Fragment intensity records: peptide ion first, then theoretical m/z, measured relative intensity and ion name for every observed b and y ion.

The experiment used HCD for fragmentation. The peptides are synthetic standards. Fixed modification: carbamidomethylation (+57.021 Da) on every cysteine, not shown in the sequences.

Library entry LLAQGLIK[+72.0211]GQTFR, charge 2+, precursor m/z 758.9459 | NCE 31
175.119 [26] "y1" | 227.175 [92] "b2" | 298.213 [16] "b3" | 322.187 [7] "y2" | 404.719 [4] "y6²⁺" | 423.235 [16] "y3" | 455.292 [10] "b8²⁺" | 461.261 [6] "y7²⁺" |
483.293 [12] "b5" | 517.803 [1] "y8²⁺" | 551.294 [13] "y4" | 596.377 [11] "b6" | 608.315 [88] "y5" | 645.862 [2] "y11²⁺" | 702.404 [1] "y12²⁺" | 709.461 [1] "b7" |
808.431 [83] "y6" | 921.515 [75] "y7" | 1034.599 [19] "y8" | 1091.621 [100] "y9" | 1195.704 [1] "b11" | 1219.679 [24] "y10" | 1290.716 [33] "y11" | 1403.801 [1] "y12"

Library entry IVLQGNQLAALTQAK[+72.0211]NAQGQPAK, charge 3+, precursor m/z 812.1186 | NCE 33
147.113 [100] "y1" | 213.160 [50] "b2" | 218.150 [23] "y2" | 315.203 [81] "y3" | 326.244 [16] "b3" | 500.283 [20] "y5" | 628.341 [22] "y6" | 753.425 [26] "b7" |
813.421 [34] "y8" | 866.509 [18] "b8" | 937.547 [15] "b9" | 1008.584 [28] "b10" | 1013.537 [28] "y9" | 1084.575 [38] "y10"

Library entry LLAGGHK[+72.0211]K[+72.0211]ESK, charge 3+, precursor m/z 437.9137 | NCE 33
147.113 [65] "y1" | 227.175 [26] "b2" | 234.145 [64] "y2" | 363.187 [16] "y3" | 450.743 [46] "y6²⁺" | 479.254 [28] "y7²⁺" | 507.764 [71] "y8²⁺" | 543.283 [100] "y9²⁺" |
563.304 [35] "y4" | 599.825 [17] "y10²⁺" | 763.420 [54] "y5" | 1014.521 [29] "y8"

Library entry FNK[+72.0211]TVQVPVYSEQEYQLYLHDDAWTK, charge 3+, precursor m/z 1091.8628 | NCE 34
147.113 [42] "y1" | 248.160 [41] "y2" | 462.235 [100] "b3" | 505.277 [38] "y4" | 735.331 [40] "y6" | 872.390 [79] "y7" | 985.474 [49] "y8" | 1193.055 [81] "y19²⁺"